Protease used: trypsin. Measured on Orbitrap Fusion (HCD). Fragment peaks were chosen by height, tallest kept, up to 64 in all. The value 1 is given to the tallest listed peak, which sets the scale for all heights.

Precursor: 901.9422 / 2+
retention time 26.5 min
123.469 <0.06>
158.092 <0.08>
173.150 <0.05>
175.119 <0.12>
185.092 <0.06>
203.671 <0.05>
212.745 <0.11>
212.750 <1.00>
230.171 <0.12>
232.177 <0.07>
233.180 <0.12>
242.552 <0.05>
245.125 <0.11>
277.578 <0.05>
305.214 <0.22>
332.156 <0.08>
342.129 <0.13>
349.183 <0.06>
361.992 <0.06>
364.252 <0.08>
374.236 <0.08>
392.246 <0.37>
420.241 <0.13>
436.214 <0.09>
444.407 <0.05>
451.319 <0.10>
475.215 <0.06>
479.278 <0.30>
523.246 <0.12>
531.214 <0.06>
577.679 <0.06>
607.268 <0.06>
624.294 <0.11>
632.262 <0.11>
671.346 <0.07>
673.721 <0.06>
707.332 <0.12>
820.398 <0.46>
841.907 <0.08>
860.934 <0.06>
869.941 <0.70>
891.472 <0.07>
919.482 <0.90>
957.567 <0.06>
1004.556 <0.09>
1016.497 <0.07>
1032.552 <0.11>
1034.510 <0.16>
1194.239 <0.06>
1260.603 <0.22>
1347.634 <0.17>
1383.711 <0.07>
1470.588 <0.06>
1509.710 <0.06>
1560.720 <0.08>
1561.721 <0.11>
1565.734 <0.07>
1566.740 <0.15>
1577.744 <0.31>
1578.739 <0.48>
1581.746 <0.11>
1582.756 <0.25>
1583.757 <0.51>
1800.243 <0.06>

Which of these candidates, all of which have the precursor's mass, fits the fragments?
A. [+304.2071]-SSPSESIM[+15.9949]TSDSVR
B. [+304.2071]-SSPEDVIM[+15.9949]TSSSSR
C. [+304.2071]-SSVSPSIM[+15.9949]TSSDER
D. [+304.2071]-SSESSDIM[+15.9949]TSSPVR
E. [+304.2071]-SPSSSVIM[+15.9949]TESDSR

Choice B ([+304.2071]-SSPEDVIM[+15.9949]TSSSSR). Match counts for b and y ions: 3 for A, 9 for B, 3 for C, 3 for D and 2 for E.

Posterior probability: 99%
Peak annotations: y1 = 175.119; y3 = 349.183; y4 = 436.214; y5 = 523.246; y6 = 624.294; b1 = 392.246; b2 = 479.278; b5 = 820.398; b7 = 1032.552; y1-NH3 = 158.092; y2-NH3 = 245.125; y3-NH3 = 332.156; y6-NH3 = 607.268; y7-CH4SO = 707.332; y9-CH4SO = 919.482; y10-CH4SO = 1034.510; y12-CH4SO = 1260.603; y13-CH4SO = 1347.634; a1 = 364.252; a7 = 1004.556; prec-CH4SO++ = 869.941; int PED = 342.129; tag ion = 305.214